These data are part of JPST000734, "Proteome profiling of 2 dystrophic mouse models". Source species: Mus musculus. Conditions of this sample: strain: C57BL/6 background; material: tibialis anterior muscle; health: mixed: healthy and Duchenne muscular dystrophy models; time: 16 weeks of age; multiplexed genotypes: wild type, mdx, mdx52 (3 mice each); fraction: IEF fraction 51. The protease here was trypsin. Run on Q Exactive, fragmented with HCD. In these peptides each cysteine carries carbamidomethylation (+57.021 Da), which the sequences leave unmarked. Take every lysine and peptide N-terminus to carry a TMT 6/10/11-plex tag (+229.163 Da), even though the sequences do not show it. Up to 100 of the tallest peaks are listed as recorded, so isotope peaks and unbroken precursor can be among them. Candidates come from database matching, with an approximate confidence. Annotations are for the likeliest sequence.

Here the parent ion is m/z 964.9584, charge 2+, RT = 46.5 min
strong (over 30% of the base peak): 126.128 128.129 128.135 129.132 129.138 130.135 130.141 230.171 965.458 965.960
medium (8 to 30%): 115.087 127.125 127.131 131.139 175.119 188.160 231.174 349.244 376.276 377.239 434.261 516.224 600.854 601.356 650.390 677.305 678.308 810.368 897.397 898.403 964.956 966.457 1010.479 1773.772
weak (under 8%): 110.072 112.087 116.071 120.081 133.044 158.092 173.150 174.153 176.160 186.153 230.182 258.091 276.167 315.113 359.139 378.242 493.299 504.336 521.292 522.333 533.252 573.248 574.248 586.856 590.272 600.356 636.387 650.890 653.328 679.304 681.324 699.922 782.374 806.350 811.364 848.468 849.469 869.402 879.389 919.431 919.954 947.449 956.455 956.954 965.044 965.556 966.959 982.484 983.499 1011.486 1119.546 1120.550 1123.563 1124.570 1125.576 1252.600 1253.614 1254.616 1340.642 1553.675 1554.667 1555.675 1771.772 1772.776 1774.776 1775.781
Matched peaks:
  112.09 immonium R-NH3
  120.08 immonium F
  126.13 reporter ion
  127.13 reporter ion
  127.13 reporter ion
  128.13 reporter ion
  128.14 reporter ion
  129.13 reporter ion
  129.14 reporter ion
  130.14 reporter ion
  130.14 reporter ion
  131.14 reporter ion
  133.04 immonium C(cam)
  158.09 y1-NH3
  175.12 y1
  230.17 cleaved tag
  231.17 cleaved tag isotope
  258.09 int PC
  276.17 y2
  315.11 int GPC
  349.24 a1
  359.14 int PCT
  377.24 b1
  378.24 b1 isotope
  434.26 b2
  493.30 a3
  516.22 y4-NH3
  521.29 b3
  533.25 y4
  573.25 y5-NH3
  574.25 y5-NH3 isotope
  590.27 y5
  653.33 a4
  677.31 y6
  678.31 y6 isotope
  681.32 b4
  782.37 a5
  806.35 y7
  810.37 b5
  869.40 a6
  879.39 b6-H2O
  897.40 b6
  898.40 b6 isotope
  919.43 y8
  964.96 precursor 2+
  965.46 precursor 2+ isotope
  965.96 precursor 2+ 2nd isotope
  966.46 precursor 2+ 3rd isotope
  982.48 a7
  1010.48 b7
  1011.49 b7 isotope
  1119.55 y10
  1120.55 y10 isotope
  1123.56 b8
  1124.57 b8 isotope
  1125.58 b8 2nd isotope
  1252.60 b9
  1253.61 b9 isotope
  1254.62 b9 2nd isotope
Proposed sequence: FGSCESLLESGPCTR 99%
Elemental formula: C77[13C]4H130N21[15N]O28S2
Matched intensity: 81%
Bonds covered: 13 of 14
Source protein: Myosin XVIIIb (Myo18b, E9PV66)
Taxon: Mus musculus